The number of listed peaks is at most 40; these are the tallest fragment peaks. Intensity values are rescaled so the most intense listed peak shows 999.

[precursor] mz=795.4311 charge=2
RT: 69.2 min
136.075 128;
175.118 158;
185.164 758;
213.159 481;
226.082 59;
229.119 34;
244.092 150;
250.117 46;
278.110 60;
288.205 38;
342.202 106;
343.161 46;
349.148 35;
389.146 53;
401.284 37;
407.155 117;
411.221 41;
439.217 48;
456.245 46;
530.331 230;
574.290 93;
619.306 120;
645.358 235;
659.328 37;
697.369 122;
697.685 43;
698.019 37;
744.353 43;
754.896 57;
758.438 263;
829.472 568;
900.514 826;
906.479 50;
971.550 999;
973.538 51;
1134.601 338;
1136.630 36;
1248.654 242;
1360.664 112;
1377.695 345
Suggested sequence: LVENYAAALDEILR - 99%
Chemical formula: C71H116N18O23
Theoretical neutral mass: 1588.8461 Da
Precursor error: +1.0 ppm
Explained intensity: 92%
Source protein: Large ribosomal subunit protein uL1 (rplA, A0A9R0NR46)
Residues: 185-198
Species: Amycolatopsis mediterranei
Order taken from the database: L1-V2
Annotation:
Y immonium	136.075
y1	175.118
a2	185.164
b2	213.159
internal EN-18	226.082
internal VE	229.119
internal EN	244.092
internal NY-28	250.117
internal NY	278.110
y2	288.205
b3	342.202
internal VEN	343.161
internal NYA	349.148
internal ENY-18	389.146
y3	401.284
internal ENY	407.155
b4-17	439.217
b4	456.245
y4	530.331
b5	619.306
y5	645.358
b7-17	744.353
y6	758.438
y7	829.472
y8	900.514
y9	971.550
y10	1134.601
y11	1248.654
y12-17	1360.664
y12	1377.695

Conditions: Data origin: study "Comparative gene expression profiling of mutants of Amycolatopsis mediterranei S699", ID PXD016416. The sample comes from Amycolatopsis mediterranei S699. The sample: material: cells. Proteins were digested with trypsin. Spectra from Q Exactive.